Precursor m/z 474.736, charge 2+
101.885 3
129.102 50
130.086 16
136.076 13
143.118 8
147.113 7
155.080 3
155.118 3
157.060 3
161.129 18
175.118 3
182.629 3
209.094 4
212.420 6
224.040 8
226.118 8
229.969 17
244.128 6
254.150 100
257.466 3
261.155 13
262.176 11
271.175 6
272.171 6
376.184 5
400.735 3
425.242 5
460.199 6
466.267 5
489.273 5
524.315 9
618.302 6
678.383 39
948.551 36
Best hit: SDKEIDNK (confidence 0.90)
Modifications: none; Formula: C38H65N11O17; Calculated mass: 947.4560 Da; Explained intensity: 26%; Bond coverage: 5 of 7; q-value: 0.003; Protein match: Foldase protein PrsA (prsA, P24327); Peptide ends: one end was not made by the enzyme; Stretches of unproven order: S1-K3
Labelled peaks: [(129.102, "y1-H2O"), (130.086, "y1-NH3"), (261.155, "y2"), (147.113, "y1"), (460.199, "b4"), (244.128, "y2-NH3"), (618.302, "y5"), (489.273, "y4"), (376.184, "y3")]

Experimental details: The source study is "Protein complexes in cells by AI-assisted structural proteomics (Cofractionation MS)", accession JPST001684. The sample was sourced from Bacillus subtilis subsp. subtilis str. 168. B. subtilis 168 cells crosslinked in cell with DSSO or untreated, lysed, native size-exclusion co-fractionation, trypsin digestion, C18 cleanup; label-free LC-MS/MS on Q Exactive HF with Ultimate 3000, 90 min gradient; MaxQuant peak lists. Experimental condition: strain: 168. Protease for the digest: trypsin.